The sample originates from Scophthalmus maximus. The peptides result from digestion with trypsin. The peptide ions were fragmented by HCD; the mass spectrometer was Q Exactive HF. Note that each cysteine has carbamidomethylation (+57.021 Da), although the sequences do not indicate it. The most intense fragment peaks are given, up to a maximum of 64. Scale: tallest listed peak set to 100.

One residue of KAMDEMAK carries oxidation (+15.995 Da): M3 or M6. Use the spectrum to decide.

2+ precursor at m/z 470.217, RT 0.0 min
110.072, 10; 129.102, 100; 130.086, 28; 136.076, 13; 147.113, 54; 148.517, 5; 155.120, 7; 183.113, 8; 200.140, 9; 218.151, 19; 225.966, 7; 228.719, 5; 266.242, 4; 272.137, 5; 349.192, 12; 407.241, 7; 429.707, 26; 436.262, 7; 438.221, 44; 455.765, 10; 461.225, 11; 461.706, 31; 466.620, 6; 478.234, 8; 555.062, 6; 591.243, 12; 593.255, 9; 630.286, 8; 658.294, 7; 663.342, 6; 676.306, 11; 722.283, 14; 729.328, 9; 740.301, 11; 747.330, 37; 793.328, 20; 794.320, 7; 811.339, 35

ion(s): y3 at 349.192, y4 at 478.234 and y5 at 593.255 | fits: M3 | does not fit: M6. The location is M3: KAM(+15.99)DEMAK.

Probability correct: 0.99
Ions assigned: y1-H2O at 129.10; y1-NH3 at 130.09; y1 at 147.11; b2-NH3 at 183.11; b2 at 200.14; y2 at 218.15; y3 at 349.19; p-CH4SO^2 at 438.22; p-NH3^2 at 461.71; y4 at 478.23; b5 at 591.24; y5 at 593.26; b6 at 722.28; b7-CH4SO at 729.33; y6 at 740.30; y7-CH4SO at 747.33; b7 at 793.33; y7-NH3 at 794.32; y7 at 811.34